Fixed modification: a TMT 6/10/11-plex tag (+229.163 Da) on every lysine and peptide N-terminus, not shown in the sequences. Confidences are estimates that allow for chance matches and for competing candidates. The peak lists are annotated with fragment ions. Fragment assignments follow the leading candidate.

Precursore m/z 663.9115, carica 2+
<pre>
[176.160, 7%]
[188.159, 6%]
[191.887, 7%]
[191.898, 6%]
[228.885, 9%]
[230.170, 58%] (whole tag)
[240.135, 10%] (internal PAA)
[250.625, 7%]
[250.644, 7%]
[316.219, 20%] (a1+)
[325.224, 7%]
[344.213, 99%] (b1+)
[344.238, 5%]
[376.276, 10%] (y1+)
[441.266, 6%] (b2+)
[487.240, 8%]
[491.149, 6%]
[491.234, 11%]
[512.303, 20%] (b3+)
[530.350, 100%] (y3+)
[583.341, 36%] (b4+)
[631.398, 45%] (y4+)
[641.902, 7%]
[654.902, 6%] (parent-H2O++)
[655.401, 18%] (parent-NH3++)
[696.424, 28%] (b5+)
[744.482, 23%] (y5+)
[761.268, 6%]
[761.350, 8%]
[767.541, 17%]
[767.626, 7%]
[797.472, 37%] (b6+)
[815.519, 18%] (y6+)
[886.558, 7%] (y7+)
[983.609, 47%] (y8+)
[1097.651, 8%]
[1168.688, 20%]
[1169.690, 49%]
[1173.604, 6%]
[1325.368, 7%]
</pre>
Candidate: NPAAITPGK
Confidence: high
Modifications: only the fixed ones
Formula: C54[13C]8H105N13[15N]2O16
Calculated monoisotopic mass: 1325.8073 Da
Share of listed intensity explained: 73%
Bonds covered: 7 of 8
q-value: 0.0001

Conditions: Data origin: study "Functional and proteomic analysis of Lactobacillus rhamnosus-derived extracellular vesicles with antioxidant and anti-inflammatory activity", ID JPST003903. organism=Lacticaseibacillus rhamnosus. The sample: strain: BS-Pro-8 (KCTC 15876BP); material: bacterial vesicles (extracellular vesicles and cell-derived vesicles, pooled); method: TMT 6-plex, nano-LC C18, Orbitrap Exploris 480; tmt channels: extracellular vesicles and cell-derived vesicles. For digestion, trypsin was used. MS/MS fragmentation: HCD.